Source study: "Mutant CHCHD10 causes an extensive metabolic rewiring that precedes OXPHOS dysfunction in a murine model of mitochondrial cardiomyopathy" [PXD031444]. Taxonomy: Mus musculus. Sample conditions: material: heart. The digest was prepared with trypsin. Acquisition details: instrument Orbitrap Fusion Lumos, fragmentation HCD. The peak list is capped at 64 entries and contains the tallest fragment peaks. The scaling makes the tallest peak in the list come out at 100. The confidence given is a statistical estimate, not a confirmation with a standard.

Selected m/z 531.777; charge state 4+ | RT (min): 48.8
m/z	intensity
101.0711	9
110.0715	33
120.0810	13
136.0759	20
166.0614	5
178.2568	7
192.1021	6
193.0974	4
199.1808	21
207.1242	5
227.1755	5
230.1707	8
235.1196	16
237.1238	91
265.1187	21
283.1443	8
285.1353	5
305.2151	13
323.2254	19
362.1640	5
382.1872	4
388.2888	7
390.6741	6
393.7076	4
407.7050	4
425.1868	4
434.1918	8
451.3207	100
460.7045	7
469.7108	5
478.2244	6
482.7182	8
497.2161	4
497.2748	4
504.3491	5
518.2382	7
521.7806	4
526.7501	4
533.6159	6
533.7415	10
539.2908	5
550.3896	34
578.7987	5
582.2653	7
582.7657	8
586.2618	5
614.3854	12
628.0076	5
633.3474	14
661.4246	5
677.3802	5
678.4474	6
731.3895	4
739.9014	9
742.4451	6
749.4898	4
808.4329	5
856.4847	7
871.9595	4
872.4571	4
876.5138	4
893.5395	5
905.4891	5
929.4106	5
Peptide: TYFPHFDVSHGSAQVK(+304.21) (very high, 99%)
Mods: a TMTpro tag on K16
Molecular formula: C92[13C]7H143N23[15N]2O27
Theoretical neutral mass: 2123.0761 Da
Cleavages seen: 8 of 15
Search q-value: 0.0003
Order taken from the database: T1-Y2, F3-P4, F6-H10, G11-S12
Ions assigned:
101.0711	9	Imm-Q
110.0715	33	Imm-H
120.0810	13	Imm-F
136.0759	20	Imm-Y
166.0614	5	?
178.2568	7	?
192.1021	6	?
193.0974	4	?
199.1808	21	?
207.1242	5	int(PH-CO)
227.1755	5	?
230.1707	8	?
235.1196	16	int(PH)
237.1238	91	a2+
265.1187	21	b2+
283.1443	8	?
285.1353	5	int(HF)
305.2151	13	whole tag
323.2254	19	?
362.1640	5	?
382.1872	4	int(FPH)
388.2888	7	?
390.6741	6	?
393.7076	4	?
407.7050	4	?
425.1868	4	?
434.1918	8	?
451.3207	100	y1+
460.7045	7	?
469.7108	5	?
478.2244	6	?
482.7182	8	?
497.2161	4	int(PHFD)
497.2748	4	?
504.3491	5	?
518.2382	7	?
521.7806	4	?
526.7501	4	?
533.6159	6	?
533.7415	10	?
539.2908	5	y12+++
550.3896	34	y2+
578.7987	5	?
582.2653	7	?
582.7657	8	?
586.2618	5	?
614.3854	12	?
628.0076	5	?
633.3474	14	?
661.4246	5	y3-NH3+
677.3802	5	?
678.4474	6	y3+
731.3895	4	y11-NH3++
739.9014	9	y11++
742.4451	6	?
749.4898	4	y4+
808.4329	5	y12++
856.4847	7	?
871.9595	4	?
872.4571	4	?
876.5138	4	y6-NH3+
893.5395	5	y6+
905.4891	5	?
929.4106	5	?